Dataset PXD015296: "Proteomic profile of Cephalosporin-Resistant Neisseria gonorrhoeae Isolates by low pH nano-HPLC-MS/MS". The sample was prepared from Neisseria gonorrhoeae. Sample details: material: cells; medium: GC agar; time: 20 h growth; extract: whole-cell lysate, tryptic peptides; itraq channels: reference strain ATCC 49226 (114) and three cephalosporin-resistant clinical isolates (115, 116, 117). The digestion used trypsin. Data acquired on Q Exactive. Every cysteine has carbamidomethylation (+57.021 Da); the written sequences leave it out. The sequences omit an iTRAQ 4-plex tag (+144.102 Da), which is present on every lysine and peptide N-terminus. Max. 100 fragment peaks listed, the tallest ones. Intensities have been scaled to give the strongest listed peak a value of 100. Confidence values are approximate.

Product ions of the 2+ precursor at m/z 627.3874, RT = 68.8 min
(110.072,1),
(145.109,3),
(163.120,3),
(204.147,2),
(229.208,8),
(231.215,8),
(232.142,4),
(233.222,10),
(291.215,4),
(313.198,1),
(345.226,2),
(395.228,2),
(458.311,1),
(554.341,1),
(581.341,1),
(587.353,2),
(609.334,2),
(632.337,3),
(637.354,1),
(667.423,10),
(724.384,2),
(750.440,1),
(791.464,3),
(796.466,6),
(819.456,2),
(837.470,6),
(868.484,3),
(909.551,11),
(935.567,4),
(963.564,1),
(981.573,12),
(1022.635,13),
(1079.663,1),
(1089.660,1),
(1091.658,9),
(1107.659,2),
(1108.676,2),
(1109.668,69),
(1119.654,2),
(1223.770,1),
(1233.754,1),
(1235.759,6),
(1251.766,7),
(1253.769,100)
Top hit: unassigned